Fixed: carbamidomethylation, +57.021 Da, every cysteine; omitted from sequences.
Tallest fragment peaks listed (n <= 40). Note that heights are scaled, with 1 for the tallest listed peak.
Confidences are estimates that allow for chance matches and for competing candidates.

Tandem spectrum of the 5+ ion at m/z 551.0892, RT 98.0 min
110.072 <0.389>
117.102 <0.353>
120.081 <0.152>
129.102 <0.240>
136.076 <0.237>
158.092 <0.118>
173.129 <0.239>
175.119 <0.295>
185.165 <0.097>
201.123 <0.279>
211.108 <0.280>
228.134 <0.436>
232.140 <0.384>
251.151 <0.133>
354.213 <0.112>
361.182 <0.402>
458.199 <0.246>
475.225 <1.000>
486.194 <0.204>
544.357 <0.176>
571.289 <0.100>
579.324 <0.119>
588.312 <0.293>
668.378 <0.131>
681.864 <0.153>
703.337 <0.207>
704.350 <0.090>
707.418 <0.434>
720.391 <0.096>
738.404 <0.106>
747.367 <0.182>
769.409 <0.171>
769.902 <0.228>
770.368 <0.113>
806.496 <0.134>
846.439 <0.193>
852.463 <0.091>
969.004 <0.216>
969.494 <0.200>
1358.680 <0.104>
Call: VQSLQLHPDLHLAHLSASTDLNEGR - 0.90
Monoisotopic mass: 2750.4100 Da | Precursor neutral mass: 2750.410 Da
Explained peaks:
| m/z | ion |
|---|---|
| 110.072 | Imm-H |
| 158.092 | y1-NH3 |
| 173.129 | int(SL-CO) |
| 175.119 | y1 |
| 201.123 | int(SL) |
| 211.108 | b2-NH3 |
| 228.134 | b2 |
| 232.140 | y2 |
| 251.151 | int(LH) |
| 361.182 | y3 |
| 458.199 | y4-NH3 |
| 475.225 | y4 |
| 571.289 | y5-NH3 |
| 588.312 | y5 |
| 703.337 | y6 |

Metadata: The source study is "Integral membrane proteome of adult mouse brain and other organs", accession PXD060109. The biological material was derived from Mus musculus. Sample details: genotype: wild type; material: spleen; extract: integral membrane fraction (carbonate-extracted); time: adult. The peptides come from proteins digested with trypsin.